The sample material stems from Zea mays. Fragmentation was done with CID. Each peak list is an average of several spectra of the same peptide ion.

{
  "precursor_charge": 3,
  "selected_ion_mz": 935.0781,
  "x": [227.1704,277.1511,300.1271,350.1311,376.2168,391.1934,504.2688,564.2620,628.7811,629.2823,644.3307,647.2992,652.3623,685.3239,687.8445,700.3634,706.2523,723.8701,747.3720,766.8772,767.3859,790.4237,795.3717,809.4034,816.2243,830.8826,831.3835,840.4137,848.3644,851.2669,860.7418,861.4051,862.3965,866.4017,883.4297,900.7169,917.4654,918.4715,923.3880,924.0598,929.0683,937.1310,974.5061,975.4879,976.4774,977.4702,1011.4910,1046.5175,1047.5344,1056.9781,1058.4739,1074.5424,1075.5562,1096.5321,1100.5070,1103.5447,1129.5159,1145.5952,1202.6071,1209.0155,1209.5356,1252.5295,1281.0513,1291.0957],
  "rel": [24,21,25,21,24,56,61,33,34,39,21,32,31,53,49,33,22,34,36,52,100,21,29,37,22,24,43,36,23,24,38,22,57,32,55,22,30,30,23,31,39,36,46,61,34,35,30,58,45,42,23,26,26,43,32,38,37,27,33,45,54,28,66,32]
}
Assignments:
- y25^2, 1281.0513
- y10, 1046.5175
- y23^2+i, 1209.5356
- y16^2, 766.8772
- y14^2, 687.8445
- y23^2, 1209.0155
- y10+i, 1047.5344
- y20^2, 1056.9781
- parent-H2O^3, 929.0683
- y17^2, 840.4137
- y21^2, 1100.5070
- y6, 652.3623
- y9+i, 918.4715
- y9, 917.4654
- y24^2, 1252.5295
- b3, 300.1271
- y4, 376.2168
- b8, 851.2669
- y13^2, 644.3307
Match: NQGSC[+57.0215]GSC[+57.0215]WSFSASGALEGAHYLATGK
Probability: 0.99
Modifications: carbamidomethylation on C5 and carbamidomethylation on C8
Formula: C118H175N35O41S2
Intensity explained: 31%
Backbone bonds with an ion: 14 of 26
Protein's organism: Zea mays
Order taken from the database: N1-Q2, C5-G6, W9-S10, S12-A13, G15-L17, G19-H21, Y22-L23, A24-K27